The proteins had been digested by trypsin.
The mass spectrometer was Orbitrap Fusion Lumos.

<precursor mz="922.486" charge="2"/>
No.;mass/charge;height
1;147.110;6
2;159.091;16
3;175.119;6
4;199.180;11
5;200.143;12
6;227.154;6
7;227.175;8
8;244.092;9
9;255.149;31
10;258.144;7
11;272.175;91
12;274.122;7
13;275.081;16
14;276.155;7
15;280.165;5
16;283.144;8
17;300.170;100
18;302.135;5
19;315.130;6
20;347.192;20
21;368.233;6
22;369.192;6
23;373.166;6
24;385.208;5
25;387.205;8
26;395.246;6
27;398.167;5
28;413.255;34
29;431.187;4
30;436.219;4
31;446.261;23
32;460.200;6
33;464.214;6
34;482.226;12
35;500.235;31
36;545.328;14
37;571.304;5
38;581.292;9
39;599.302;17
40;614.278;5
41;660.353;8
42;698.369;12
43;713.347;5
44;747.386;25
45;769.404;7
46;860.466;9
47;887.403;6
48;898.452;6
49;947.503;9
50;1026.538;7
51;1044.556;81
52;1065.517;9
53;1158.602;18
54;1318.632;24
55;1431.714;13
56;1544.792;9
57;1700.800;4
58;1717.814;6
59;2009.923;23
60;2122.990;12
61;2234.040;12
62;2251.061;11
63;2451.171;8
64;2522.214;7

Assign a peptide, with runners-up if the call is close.
WLLLC[+57.0215]NPSLSDVVAEK
Conf.: confident, 99%
Alternative assignments: n/a

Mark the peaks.
147.110 = y1, 276.155 = y2, 347.192 = y3, 446.261 = y4, 545.328 = y5, 660.353 = y6, 747.386 = y7, 860.466 = y8, 947.503 = y9, 1044.556 = y10, 1158.602 = y11, 1318.632 = y12, 1431.714 = y13, 1544.792 = y14, 300.170 = b2, 413.255 = b3, 258.144 = y2-H2O, 1026.538 = y10-H2O, 395.246 = b3-H2O, 272.175 = a2, 199.180 = int(LL-CO), 227.175 = int(LL), 274.122 = int(LC[+57.0215]), 275.081 = int(C[+57.0215]N), 302.135 = int(SDV), 385.208 = int(PSLS), 387.205 = int(LLC[+57.0215]), 500.235 = int(PSLSD), 599.302 = int(PSLSDV), 159.091 = imm W